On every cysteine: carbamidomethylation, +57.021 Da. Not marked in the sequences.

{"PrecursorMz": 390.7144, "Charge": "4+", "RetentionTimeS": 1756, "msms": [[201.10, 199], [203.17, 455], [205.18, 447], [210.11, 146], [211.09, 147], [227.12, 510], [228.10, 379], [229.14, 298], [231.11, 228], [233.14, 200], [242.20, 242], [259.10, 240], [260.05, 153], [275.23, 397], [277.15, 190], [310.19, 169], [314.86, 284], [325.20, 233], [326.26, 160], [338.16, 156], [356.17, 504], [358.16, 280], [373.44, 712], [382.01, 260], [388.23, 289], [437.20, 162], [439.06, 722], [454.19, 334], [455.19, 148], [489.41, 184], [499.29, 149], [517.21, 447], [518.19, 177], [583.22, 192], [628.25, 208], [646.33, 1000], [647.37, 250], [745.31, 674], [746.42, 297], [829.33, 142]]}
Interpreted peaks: 210.11 is b2-H2O, 211.09 is b2-NH3, 259.10 is y4++, 275.23 is y2, 325.20 is b3, 373.44 is y6++, 388.23 is y3, 437.20 is b4-NH3, 439.06 is y7++, 454.19 is b4, 489.41 is y8++, 499.29 is y4-H2O, 517.21 is y4, 518.19 is y4 isotope, 583.22 is b5, 646.33 is y5, 647.37 is y5 isotope, 745.31 is y6, 746.42 is y6 isotope
ID: KVPEETMVEELKK
Conf.: almost certain, 99%
Monoisotopic mass: 1558.8276 Da; Mass error: +0.5 ppm; Share of listed intensity explained: 55%; Bond coverage: 9 of 12; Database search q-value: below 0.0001; Measured neutral mass: 1558.828 Da; Order not fixed by the main ion series: K1-P3

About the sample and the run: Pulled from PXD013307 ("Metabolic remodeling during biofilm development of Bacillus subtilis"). Taxon: Bacillus subtilis subsp. subtilis NCIB 3610 = ATCC 6051 = DSM 10. Conditions of this sample: strain: NCIB 3610; material: pellicle biofilm cells; time: 32 h. Proteolytic enzyme: trypsin. The data were collected using HCD fragmentation. Fragments were measured at unit resolution, so match them within 0.5 m/z.